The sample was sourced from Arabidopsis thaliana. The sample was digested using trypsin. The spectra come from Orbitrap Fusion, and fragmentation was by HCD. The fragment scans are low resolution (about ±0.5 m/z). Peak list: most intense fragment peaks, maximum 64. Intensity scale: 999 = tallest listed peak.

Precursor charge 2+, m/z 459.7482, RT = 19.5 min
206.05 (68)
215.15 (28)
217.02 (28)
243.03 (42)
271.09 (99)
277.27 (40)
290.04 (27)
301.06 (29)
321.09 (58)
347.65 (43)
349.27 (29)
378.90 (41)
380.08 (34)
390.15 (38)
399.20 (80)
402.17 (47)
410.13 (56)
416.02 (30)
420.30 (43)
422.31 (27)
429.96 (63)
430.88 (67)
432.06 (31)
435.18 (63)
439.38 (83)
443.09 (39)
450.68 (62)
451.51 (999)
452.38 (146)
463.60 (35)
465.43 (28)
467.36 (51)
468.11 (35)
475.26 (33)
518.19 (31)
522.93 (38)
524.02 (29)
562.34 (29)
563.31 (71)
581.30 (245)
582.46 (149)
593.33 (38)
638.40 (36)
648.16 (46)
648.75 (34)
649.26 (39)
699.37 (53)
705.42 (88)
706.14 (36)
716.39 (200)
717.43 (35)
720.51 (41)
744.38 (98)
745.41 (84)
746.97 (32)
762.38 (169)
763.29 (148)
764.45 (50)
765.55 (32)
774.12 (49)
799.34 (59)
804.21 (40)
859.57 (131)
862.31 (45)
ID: RGGPVGGYR, probability 99%
Mods: none | Intensity explained: 23% | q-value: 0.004 | Precursor neutral mass: 917.482 Da | Order taken from the database: P4-V5
Identified fragments: 271.09 (b3), 435.18 (y4-NH3), 467.36 (b5), 563.31 (b7-H2O), 581.30 (b7), 705.42 (y7), 716.39 (a8), 744.38 (b8), 762.38 (y8)